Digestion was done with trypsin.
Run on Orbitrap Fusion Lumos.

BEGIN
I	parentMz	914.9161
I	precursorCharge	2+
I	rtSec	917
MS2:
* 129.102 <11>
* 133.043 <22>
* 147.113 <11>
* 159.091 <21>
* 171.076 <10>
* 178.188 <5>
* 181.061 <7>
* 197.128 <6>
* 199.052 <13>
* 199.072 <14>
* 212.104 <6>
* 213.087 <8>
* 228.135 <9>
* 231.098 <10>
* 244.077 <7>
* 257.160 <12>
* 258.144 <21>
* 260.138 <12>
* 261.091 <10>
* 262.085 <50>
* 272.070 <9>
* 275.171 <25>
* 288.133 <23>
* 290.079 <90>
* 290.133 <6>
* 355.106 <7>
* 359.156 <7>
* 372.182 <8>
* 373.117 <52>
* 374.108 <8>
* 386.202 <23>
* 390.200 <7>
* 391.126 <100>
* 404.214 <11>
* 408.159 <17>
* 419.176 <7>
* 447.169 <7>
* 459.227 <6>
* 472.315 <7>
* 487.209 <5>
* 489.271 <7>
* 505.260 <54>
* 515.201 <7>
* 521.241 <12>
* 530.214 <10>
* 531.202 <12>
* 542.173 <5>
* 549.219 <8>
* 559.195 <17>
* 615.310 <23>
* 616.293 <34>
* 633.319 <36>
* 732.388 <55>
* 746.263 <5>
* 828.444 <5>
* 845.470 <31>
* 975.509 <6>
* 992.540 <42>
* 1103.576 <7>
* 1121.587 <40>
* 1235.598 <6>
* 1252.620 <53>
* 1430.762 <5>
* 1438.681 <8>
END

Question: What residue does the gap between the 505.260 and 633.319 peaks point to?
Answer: Gap of 128.059 observed, consistent with residue mass 128.059 for glutamine (Q).

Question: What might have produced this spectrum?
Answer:
* C(cam)ETWMEFLVQTEQK (confident)

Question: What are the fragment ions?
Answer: [(147.113, "y1"), (275.171, "y2"), (404.214, "y3"), (505.260, "y4"), (633.319, "y5"), (732.388, "y6"), (845.470, "y7"), (992.540, "y8"), (1121.587, "y9"), (1252.620, "y10"), (290.079, "b2"), (391.126, "b3"), (129.102, "y1-H2O"), (257.160, "y2-H2O"), (258.144, "y2-NH3"), (386.202, "y3-H2O"), (615.310, "y5-H2O"), (616.293, "y5-NH3"), (828.444, "y7-NH3"), (975.509, "y8-NH3"), (1103.576, "y9-H2O"), (1235.598, "y10-NH3"), (272.070, "b2-H2O"), (373.117, "b3-H2O"), (559.195, "b4-H2O"), (133.043, "a1"), (262.085, "a2"), (213.087, "internal-ET-H2O"), (228.135, "internal-VQ"), (231.098, "internal-ET"), (260.138, "internal-TW-CO"), (261.091, "internal-ME"), (288.133, "internal-TW"), (359.156, "internal-QTE"), (390.200, "internal-EFL"), (408.159, "internal-MEF"), (419.176, "internal-TWM"), (447.169, "internal-WME"), (489.271, "internal-EFLV"), (521.241, "internal-MEFL"), (159.091, "immonium W")]

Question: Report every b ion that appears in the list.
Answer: b2 and b3.

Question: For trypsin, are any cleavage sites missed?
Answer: The peptide contains none.

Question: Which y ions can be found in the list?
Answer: y1, y2, y3, y4, y5, y6, y7, y8, y9 and y10.